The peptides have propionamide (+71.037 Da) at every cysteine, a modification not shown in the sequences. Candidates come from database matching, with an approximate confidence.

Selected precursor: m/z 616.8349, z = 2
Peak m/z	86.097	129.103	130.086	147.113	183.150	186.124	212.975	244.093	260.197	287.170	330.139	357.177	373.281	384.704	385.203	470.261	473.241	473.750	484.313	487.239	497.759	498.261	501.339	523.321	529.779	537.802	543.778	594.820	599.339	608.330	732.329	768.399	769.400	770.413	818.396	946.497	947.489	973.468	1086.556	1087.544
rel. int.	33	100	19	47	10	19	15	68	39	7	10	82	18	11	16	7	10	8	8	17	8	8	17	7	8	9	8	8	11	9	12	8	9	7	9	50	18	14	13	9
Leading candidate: TGKPNPDQLLK plus a sodium ion in place of a proton (+21.982 Da), site not determined
Assignment confidence: 90%
Source protein: 3-hydroxyanthranilate 3,4-dioxygenase (HAAO, Q0VCA8)
Taxon: Bos taurus
Peak labels: y1+ +K at 147.113 | y2+ +L at 260.197 | y3+ +L at 373.281 | y4+ +Q at 501.339 | y8+ at 946.497 | y8++ at 473.750 | y9++ +K at 537.802 | b3+ +TGK at 287.170 | b7+ at 732.329 | b9+ +QL at 973.468 | b9++ at 487.239 | b10+ +L at 1086.556 | b10++ at 543.778 | y1-H2O+ at 129.103 | y1-NH3+ at 130.086 | y4-NH3+ at 484.313 | GK internal at 186.124 | imm(L/I) at 86.097

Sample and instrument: The sample material stems from Bos taurus. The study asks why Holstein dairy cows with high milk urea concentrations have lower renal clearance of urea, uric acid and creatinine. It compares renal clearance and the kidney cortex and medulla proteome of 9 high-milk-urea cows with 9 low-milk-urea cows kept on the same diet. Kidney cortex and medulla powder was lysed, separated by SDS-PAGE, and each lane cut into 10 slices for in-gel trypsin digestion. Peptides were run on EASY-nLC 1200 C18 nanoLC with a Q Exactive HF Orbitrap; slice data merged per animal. The sample: strain: German Holstein; material: kidney cortex and medulla; medium: total mixed ration, 15% crude protein. The enzyme used for digestion was trypsin. The data come from Q Exactive HF.